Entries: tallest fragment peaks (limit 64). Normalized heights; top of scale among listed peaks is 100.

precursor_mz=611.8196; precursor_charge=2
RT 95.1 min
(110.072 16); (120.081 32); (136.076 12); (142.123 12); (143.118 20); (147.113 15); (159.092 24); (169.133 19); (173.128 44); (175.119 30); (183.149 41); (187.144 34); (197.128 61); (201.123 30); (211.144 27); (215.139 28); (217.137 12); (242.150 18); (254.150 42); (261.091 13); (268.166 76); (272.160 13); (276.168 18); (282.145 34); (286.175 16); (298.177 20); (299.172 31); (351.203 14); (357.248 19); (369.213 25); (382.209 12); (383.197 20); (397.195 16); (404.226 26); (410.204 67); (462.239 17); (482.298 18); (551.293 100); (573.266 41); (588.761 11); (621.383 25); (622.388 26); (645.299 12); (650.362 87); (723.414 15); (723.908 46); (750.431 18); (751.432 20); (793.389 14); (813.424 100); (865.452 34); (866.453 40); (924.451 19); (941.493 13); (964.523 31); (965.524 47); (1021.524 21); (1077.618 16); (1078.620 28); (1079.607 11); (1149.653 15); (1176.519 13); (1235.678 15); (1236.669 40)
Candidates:
1. (pyro)-QGIQYVFQTR (99%)
Molecular formula: C56H83N15O16 | Calculated monoisotopic mass: 1221.6142 Da | Intensity explained: 36% | Bonds covered: 7 of 9 | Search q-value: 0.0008 | Observed mass: 1221.625 Da | Order not fixed by the main ion series: Q1-I3
Peak labels:
  175.119 y1
  276.168 y2
  404.226 y3
  551.293 y4
  650.362 y5
  813.424 y6
  282.145 b3
  410.204 b4
  573.266 b5
  924.451 y7-NH3
  462.239 y7-H2O 2+
  254.150 a3
  382.209 a4
  299.172 int GIQ
  120.081 Imm-F
  136.076 Imm-Y

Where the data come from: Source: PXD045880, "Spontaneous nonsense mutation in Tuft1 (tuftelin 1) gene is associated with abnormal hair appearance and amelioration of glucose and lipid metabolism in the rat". The sample is from Rattus norvegicus. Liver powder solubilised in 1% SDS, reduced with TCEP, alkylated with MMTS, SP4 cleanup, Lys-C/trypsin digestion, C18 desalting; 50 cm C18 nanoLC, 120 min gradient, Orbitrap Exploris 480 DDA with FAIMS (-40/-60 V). Experimental condition: strain: BXH6 recombinant inbred; material: liver; genotype: Tuft1 nonsense mutant. Protease: trypsin. Measured on Orbitrap Exploris 480 (HCD).